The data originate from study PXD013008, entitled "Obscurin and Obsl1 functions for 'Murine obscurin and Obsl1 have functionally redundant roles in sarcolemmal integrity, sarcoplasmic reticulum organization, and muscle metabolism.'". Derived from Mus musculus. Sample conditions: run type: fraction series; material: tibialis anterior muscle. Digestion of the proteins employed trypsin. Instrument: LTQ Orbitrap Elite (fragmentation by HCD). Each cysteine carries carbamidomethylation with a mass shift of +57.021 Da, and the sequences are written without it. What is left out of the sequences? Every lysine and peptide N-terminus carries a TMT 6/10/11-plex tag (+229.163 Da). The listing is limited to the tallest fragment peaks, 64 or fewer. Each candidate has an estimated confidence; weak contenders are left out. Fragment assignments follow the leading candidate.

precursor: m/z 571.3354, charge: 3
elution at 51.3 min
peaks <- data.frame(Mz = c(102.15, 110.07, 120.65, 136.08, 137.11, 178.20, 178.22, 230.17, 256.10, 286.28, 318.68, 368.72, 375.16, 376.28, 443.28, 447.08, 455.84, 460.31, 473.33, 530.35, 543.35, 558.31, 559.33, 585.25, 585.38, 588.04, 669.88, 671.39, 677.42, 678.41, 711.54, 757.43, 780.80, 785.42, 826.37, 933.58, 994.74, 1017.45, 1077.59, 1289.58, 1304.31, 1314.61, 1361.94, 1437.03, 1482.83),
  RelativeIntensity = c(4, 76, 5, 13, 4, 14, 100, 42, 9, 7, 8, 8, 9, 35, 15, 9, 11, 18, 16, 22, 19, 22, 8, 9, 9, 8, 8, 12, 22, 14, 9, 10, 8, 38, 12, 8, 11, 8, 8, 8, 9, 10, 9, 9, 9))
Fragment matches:
m/z 376.28: y1 +K
m/z 473.33: y2 +P
m/z 530.35: y3 +G
m/z 677.42: y4 +F
m/z 558.31: b3 +AQE
m/z 671.39: b4 +I
m/z 785.42: b5 +N
m/z 110.07: H immonium
m/z 230.17: tag ion
Sequence: AQEINHLFGPK
How sure: confident
Mods: only the fixed ones | Elemental formula: C73[13C]8H128N18[15N]2O20 | Calculated mass: 1710.9823 Da | Error: +1.2 ppm | Share of listed intensity explained: 39% | Backbone bonds with an ion: 7 of 10 | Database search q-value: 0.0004 | Source protein: Aspartoacylase (Aspa, Q8R3P0) | Residues: 92-102 | Organism: Mus musculus | Neutral mass: 1710.984 Da | Stretches of unproven order: A1-E3, H6-L7